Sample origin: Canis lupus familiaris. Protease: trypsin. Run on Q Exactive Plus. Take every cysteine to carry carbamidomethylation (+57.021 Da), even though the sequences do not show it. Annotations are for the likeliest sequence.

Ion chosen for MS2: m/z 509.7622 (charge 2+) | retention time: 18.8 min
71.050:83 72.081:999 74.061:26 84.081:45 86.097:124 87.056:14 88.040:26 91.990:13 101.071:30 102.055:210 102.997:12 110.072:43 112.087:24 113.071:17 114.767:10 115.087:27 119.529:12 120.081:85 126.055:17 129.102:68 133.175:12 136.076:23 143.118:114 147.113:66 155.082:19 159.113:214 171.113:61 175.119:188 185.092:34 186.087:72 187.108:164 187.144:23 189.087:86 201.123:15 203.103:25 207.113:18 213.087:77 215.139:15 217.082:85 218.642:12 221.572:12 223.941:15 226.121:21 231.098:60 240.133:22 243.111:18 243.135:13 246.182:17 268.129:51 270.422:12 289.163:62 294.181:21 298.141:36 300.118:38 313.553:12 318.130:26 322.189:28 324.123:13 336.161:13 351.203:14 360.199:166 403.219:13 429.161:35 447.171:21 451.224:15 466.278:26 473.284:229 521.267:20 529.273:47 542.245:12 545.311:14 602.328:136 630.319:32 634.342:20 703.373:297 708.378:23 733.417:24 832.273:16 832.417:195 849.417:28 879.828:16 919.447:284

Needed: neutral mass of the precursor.
1017.510 Da = 2 × (m/z − 1.00728).

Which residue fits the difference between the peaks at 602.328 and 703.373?
The gap is 101.045, which matches threonine (T), residue mass 101.048.

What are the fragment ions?
y1 +R: 175.119
y2 +N: 289.163
y3 +A: 360.199
y4 +L: 473.284
y5 +E: 602.328
y6 +T: 703.373
y7 +E: 832.417
y8 +S: 919.447
b2 +VS: 187.108
y8-H2O++: 451.224
b3-H2O: 298.141
a2: 159.113
int AN: 186.087
int SE-CO: 189.087
int ET-CO: 203.103
int ET-H2O: 213.087
int EL-CO: 215.139
int SE: 217.082
int ET: 231.098
int EL: 243.135
int SET-H2O: 300.118
int SET: 318.130
int SETE: 447.171
immonium V: 72.081
immonium T: 74.061
immonium L/I: 86.097
immonium N: 87.056
immonium E: 102.055
immonium R-NH3: 112.087

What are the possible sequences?
VSETELANR (confident)

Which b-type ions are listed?
b2.

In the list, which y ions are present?
y1, y2, y3, y4, y5, y6, y7 and y8.

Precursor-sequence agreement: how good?
With a calculated m/z of 509.7618, the error comes to +0.7 ppm.